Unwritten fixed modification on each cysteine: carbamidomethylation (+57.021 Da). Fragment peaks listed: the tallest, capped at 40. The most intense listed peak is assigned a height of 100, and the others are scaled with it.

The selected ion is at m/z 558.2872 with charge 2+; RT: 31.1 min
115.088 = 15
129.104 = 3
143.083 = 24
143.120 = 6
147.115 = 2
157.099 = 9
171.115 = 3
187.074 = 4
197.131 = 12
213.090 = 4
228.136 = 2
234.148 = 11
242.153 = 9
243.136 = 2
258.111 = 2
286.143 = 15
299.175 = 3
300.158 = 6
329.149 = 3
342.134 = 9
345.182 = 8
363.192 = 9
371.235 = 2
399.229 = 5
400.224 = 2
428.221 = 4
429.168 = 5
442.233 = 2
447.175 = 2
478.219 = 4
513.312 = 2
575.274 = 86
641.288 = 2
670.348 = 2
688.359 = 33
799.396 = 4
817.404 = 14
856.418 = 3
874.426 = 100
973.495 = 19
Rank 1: AAVGELPDQ(+0.98)SK
P(correct): 0.99
Molecular formula: C47H78N12O19
Calculated mass: 1114.5506 Da
Explained intensity: 94%
Bond coverage: 9 of 10
Protein: C-type lectin domain family 4 member M (CLEC4M, Q9H2X3)
Residues: 236-246
Protein's organism: Homo sapiens
Residues whose order the peaks leave open: none
Annotation:
a2+ 115.088
y1-H2O+ 129.104
b2+ 143.083
internal-AV-CO 143.120
y1+ 147.115
internal-VG 157.099
internal-AV 171.115
internal-GE 187.074
internal-PD 213.090
internal-AVG 228.136
y2+ 234.148
b3+ 242.153
internal-EL 243.136
internal-VGE 286.143
b4+ 299.175
internal-GEL 300.158
internal-PDQ(+0.98) 342.134
y3-H2O+ 345.182
y3+ 363.192
internal-VGEL 399.229
a5+ 400.224
b5+ 428.221
internal-PDQ(+0.98)S 429.168
y4+ 478.219
y5+ 575.274
y6-H2O+ 670.348
y6+ 688.359
y7-H2O+ 799.396
y7+ 817.404
y8-H2O+ 856.418
y8+ 874.426
y9+ 973.495

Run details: Biological source: Homo sapiens. The proteins were cleaved with trypsin. Ions fragmented via HCD.